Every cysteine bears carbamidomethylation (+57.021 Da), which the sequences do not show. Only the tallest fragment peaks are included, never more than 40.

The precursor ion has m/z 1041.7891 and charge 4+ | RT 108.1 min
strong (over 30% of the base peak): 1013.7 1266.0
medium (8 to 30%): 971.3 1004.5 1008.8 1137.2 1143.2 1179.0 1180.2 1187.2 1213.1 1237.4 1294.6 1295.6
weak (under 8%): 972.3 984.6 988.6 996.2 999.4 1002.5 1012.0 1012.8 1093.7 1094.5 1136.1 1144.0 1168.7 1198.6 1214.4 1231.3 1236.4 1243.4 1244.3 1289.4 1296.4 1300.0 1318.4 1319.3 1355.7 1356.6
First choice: DPASSATKQNIPSRLIISPQFALGSVLEYENQRRAFC
Conf.: fairly confident
Modified residues: only the fixed ones | Calculated monoisotopic mass: 4163.1222 Da | Precursor error: +1.2 ppm | Matched intensity: 13% | Bond coverage: 4 of 36 | Observed mass: 4163.127 Da | Residues whose order the peaks leave open: D1-A3, S4-T7, K8-S18, Q20-C37
Peak identities: y18++ at 1094.5; y19++ at 1143.2; y30+++ at 1179.0; y34+++ at 1294.6

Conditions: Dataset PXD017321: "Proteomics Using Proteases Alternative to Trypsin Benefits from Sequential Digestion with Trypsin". Sample species: Schizosaccharomyces pombe OY26. Recorded for this sample: strain: oy26; material: whole cell lysate; extract: in-gel digest with AspN. Enzymatic digestion was performed using Asp-N. The fragmentation method was CID, and the measurements were made on LTQ Orbitrap Elite. Fragment m/z values are accurate only to about 0.5.